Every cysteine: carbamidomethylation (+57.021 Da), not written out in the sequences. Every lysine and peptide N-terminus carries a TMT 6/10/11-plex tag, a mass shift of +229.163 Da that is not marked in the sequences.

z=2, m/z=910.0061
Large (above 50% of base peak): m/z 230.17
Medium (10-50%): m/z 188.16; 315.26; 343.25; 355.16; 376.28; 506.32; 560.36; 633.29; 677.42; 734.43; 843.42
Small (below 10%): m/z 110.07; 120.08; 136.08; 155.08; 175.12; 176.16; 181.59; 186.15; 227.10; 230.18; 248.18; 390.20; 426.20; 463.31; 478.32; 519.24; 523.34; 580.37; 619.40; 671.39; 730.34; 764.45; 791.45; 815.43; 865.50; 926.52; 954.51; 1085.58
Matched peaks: 376.28 -> y1, 523.34 -> y2, 580.37 -> y3, 677.42 -> y4, 764.45 -> y5, 865.50 -> y6, 1085.58 -> y8, 343.25 -> b1, 506.32 -> b2, 619.40 -> b3, 734.43 -> b4, 791.45 -> b5, 954.51 -> b6, 315.26 -> a1, 478.32 -> a2, 926.52 -> a6, 155.08 -> internal PG, 120.08 -> F immonium, 136.08 -> Y immonium, 230.17 -> intact tag
Proposed sequence: IYLDGYTSPGFK
Reliability: very high, 99%
PTMs: only the fixed ones | Chemical formula: C81[13C]8H133N15[15N]2O23 | Monoisotopic mass: 1817.9969 Da | Precursor mass error: +0.4 ppm | Organism: Sus scrofa | Precursor neutral mass: 1817.998 Da | Termini: one end was not made by the enzyme | Order not shown by the fragments: none

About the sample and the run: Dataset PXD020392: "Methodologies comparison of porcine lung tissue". Sample source (organism): Sus scrofa domesticus. Experimental condition: material: lung tissue; tmt mix: control and hydrogen sulfide inhalation lung samples; fraction: fraction 4. Digestion enzyme: trypsin. Instrument: Orbitrap Fusion Lumos, HCD.